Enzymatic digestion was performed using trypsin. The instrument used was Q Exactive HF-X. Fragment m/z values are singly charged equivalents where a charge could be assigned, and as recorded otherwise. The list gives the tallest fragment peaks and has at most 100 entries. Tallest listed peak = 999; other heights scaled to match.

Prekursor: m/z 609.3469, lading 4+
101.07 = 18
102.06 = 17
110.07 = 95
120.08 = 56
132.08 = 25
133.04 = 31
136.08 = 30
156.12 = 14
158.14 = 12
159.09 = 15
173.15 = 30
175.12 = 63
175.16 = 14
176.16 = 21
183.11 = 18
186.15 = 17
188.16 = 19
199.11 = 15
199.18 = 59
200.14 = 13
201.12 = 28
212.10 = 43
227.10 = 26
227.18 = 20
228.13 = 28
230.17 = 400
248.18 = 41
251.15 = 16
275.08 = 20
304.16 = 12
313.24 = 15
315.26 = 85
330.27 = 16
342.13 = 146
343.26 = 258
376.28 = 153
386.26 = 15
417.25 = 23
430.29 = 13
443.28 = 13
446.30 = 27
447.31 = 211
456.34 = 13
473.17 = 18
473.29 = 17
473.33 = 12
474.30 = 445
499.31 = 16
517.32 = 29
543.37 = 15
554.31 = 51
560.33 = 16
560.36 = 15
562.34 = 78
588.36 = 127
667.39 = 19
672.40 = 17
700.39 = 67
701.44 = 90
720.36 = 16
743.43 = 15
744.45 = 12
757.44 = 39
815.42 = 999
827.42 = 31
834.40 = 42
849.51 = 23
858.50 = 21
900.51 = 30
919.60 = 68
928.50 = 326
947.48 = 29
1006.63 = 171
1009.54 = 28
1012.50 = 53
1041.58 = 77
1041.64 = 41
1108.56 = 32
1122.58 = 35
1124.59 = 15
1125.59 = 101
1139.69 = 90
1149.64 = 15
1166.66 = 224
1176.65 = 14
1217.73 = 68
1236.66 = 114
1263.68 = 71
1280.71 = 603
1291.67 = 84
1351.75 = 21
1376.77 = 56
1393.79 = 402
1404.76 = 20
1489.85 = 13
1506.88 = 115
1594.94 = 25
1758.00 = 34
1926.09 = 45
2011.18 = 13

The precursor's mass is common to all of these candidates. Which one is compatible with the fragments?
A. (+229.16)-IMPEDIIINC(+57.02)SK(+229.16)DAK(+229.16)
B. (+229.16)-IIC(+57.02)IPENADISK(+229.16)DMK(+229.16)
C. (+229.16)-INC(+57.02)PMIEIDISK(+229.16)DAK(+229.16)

(+229.16)-IMPEDIIINC(+57.02)SK(+229.16)DAK(+229.16), candidate A. b and y ion matches: 15 for A, 3 for B and 7 for C.

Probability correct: 0.99
Explained peaks: y1 at 376.28, y2 at 447.31, y3 at 562.34, y4 at 919.60, y5 at 1006.63, y6 at 1166.66, y7 at 1280.71, y8 at 1393.79, y9 at 1506.88, b1 at 343.26, b2 at 474.30, b4 at 700.39, b5 at 815.42, b6 at 928.50, b7 at 1041.58, y2-NH3 at 430.29, y6-NH3 at 1149.64, y7-NH3 at 1263.68, y8-NH3 at 1376.77, y9-NH3 at 1489.85, a1 at 315.26, a2 at 446.30, a4 at 672.40, a6 at 900.51, internal PE-CO at 199.11, internal II-CO at 199.18, internal IN-CO at 200.14, internal PE at 227.10, internal II at 227.18, internal IN at 228.13, internal NC(+57.02) at 275.08, internal PED at 342.13, internal MPED at 473.17, internal K(+229.16)D at 473.29, internal SK(+229.16)D at 560.33, internal C(+57.02)SK(+229.16)D at 720.36, E immonium at 102.06, C(cam) immonium at 133.04, cleaved tag at 230.17